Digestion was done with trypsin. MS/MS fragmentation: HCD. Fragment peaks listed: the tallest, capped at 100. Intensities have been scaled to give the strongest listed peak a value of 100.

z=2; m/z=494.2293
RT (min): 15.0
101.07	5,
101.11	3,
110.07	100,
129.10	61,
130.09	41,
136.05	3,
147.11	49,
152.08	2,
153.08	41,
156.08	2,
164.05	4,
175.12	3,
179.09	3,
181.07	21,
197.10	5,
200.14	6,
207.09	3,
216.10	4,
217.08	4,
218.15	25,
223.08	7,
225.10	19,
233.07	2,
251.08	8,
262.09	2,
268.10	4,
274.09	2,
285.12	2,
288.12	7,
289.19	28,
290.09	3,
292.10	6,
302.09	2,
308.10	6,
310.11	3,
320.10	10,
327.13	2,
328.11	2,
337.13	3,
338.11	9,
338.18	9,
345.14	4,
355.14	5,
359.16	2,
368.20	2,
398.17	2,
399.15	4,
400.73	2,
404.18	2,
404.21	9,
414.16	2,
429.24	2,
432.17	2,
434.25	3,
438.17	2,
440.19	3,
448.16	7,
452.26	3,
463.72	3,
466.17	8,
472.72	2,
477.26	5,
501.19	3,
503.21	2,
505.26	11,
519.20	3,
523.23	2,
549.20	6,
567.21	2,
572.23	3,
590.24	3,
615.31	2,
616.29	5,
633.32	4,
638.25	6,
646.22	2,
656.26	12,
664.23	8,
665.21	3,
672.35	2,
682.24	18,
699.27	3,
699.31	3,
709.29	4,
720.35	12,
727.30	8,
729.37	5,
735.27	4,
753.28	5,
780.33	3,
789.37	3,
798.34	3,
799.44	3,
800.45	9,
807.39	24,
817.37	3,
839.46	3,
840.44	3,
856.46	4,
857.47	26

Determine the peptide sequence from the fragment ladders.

The precursor sits at m/z 494.2293 with charge 2+, so the neutral mass is 986.444 Da.

y series, C-terminal residue first, counted from water plus a proton (19.018):
y1 147.11: +128.09 = K
y2 218.15: +71.04 = A
y3 289.19: +71.04 = A
y4 404.21: +115.02 = D
y5 505.26: +101.05 = T
y6 633.32: +128.06 = Q
y7 720.35: +87.03 = S
y8 807.39: +87.04 = S
From the last y ion up to MH+: 180.06 = H with the terminal +43.01

Start at 1.007 (a proton) and follow the b series from the N-terminus:
b1 181.07: +180.06 = H with the terminal +43.01
b2 268.10: +87.03 = S
b3 355.14: +87.04 = S
b? 699.27: +344.13 = residues left unassigned
Subtracting water and the last b ion from MH+: 270.17 = residues left unassigned

The match is [+43.0058]-HSSQTDAAK (calculated mass 986.442 Da).

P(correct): 99%
Identified fragments:
mz,ion
101.07,immonium Q
101.11,immonium K
110.07,immonium H
129.10,y1-H2O
130.09,y1-NH3
147.11,y1
153.08,a1
181.07,b1
200.14,y2-H2O
216.10,int. SQ
217.08,int. TD
218.15,y2
268.10,b2
288.12,int. TDA
289.19,y3
327.13,int. QTD-H2O
337.13,b3-H2O
345.14,int. QTD
355.14,b3
359.16,int. TDAA
404.18,int. SSQT
404.21,y4
432.17,int. SQTD
466.17,b4-NH3
505.26,y5
567.21,b5-NH3
615.31,y6-H2O
616.29,y6-NH3
633.32,y6
682.24,b6-NH3
699.27,b6
720.35,y7
753.28,b7-NH3
789.37,y8-H2O
807.39,y8